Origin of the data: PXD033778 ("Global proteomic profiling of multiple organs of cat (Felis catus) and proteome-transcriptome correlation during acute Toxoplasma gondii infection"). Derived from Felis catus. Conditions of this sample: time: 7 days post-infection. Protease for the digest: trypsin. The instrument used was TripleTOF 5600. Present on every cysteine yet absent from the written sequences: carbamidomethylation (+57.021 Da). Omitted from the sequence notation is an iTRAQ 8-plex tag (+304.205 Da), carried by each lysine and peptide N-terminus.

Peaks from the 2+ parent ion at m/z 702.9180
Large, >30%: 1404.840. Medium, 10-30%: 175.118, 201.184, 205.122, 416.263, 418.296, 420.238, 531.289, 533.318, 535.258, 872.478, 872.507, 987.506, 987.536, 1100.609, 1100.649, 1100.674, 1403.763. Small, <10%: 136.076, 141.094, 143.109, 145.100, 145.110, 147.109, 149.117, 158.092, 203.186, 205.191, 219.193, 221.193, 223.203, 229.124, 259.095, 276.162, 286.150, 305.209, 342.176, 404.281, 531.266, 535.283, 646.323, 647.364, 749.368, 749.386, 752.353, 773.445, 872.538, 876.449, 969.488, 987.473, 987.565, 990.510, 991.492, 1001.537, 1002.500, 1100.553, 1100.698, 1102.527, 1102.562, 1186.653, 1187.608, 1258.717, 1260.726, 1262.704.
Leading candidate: LDVTILSPSR
Confidence in the match: fairly confident, 90%
Other possibilities: none close
Elemental formula: C55[13C]7H109N16[15N]O19
Calculated mass: 1403.8291 Da
Matched intensity: 16%
Bond coverage: 4 of 9
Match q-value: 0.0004
From protein: Calponin-homology (CH) domain-containing protein (FLNB, A0ABI7YC43)
Protein positions: 977-986
Order not fixed by the main ion series: T4-S9
Fragment annotation: y1 175.118 | y8 872.507 | y9 987.536 | b2 533.318 | b1 418.296 | tag ion 305.209 | y3-NH3 342.176 | y1-NH3 158.092 | y7 773.445